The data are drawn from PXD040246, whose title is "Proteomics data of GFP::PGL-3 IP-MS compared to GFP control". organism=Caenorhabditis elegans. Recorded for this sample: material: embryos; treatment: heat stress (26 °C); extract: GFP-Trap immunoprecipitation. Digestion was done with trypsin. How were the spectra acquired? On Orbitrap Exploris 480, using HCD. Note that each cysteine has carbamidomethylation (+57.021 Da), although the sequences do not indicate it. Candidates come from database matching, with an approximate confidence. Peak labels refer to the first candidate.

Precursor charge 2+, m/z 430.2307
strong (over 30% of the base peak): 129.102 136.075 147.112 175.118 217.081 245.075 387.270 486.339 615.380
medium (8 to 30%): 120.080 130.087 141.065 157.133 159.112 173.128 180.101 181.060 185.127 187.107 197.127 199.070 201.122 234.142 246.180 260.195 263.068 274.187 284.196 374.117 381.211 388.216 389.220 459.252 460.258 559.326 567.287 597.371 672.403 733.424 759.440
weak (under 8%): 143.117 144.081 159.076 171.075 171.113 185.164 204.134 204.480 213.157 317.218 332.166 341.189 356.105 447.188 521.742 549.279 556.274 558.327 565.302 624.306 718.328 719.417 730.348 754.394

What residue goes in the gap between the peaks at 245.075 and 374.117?
Here the gap is 129.042, a match for glutamate (E) with its residue mass of 129.043.

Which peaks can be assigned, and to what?
175.118 y1 +R, 274.187 y2 +V, 387.270 y3 +L, 486.339 y4 +V, 615.380 y5 +E, 245.075 b2 +DE, 374.117 b3 +E, 597.371 y5-H2O, 356.105 b3-H2O, 217.081 a2, 185.164 int(VL-CO), 213.157 int(VL)

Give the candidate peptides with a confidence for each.
DEEVLVR [fairly confident]

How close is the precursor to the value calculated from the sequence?
Calculated m/z 430.2296 implies an error of +2.5 ppm.

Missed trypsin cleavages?
None.